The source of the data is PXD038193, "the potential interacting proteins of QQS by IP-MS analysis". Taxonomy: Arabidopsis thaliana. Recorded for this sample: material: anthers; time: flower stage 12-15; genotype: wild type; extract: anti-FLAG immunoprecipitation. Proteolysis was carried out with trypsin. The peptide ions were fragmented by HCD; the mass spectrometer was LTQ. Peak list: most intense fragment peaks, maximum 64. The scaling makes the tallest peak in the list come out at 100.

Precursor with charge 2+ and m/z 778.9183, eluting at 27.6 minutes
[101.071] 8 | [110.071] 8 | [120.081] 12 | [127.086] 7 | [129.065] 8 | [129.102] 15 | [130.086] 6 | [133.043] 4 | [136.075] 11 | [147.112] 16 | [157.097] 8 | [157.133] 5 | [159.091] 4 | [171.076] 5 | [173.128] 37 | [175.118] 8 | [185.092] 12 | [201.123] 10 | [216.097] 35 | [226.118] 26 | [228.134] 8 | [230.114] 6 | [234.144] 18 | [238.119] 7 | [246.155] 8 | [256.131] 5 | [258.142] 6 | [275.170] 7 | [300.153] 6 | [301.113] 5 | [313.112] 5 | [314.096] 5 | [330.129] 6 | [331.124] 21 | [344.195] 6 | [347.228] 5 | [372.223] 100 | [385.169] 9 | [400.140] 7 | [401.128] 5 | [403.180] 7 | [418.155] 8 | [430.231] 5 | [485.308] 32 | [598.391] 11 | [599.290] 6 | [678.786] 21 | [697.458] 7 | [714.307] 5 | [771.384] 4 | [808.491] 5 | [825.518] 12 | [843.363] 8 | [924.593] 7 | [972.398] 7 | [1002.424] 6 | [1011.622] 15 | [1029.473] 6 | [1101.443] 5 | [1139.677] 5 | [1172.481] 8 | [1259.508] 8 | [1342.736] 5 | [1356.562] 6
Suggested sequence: TNDSQSVQVILPQK (very strong)
Theoretical neutral mass: 1555.8206 Da
Precursor mass error: +0.9 ppm
Intensity explained: 53%
Observed mass: 1555.822 Da
Order taken from the database: T1-N2
Peak annotations:
147.11  y1+
275.17  y2+
372.22  y3+
485.31  y4+
598.39  y5+
697.46  y6+
825.52  y7+
924.59  y8+
1011.62  y9+
1139.68  y10+
216.10  b2+
331.12  b3+
418.16  b4+
129.10  y1-H2O+
130.09  y1-NH3+
258.14  y2-NH3+
808.49  y7-NH3+
313.11  b3-H2O+
314.10  b3-NH3+
401.13  b4-NH3+
714.31  b7-H2O+
226.12  internal-PQ
228.13  internal-VQ
101.07  immonium Q